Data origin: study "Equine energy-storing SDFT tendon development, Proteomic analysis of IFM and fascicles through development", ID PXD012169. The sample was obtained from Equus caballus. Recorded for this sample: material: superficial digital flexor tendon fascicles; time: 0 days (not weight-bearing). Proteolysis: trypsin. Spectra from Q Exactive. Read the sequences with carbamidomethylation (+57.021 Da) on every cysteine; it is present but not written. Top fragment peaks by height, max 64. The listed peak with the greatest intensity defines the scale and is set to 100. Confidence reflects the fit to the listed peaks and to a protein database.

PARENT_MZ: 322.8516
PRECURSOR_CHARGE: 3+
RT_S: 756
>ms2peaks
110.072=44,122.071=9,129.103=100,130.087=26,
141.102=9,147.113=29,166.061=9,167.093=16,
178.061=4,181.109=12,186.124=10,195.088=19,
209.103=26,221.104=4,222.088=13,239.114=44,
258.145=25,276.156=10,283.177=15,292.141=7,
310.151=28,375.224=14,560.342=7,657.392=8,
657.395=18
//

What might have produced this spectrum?
THAPGKVEK (almost certain, 99%)

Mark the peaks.
147.113 (y1) | 276.156 (y2) | 375.224 (y3) | 560.342 (y5) | 657.392 (y6) | 239.114 (b2) | 310.151 (b3) | 129.103 (y1-H2O) | 130.087 (y1-NH3) | 258.145 (y2-H2O) | 221.104 (b2-H2O) | 292.141 (b3-H2O) | 181.109 (int(HA-CO)) | 186.124 (int(GK)) | 209.103 (int(HA)) | 283.177 (int(PGK)) | 110.072 (imm H)

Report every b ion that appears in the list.
b2 and b3.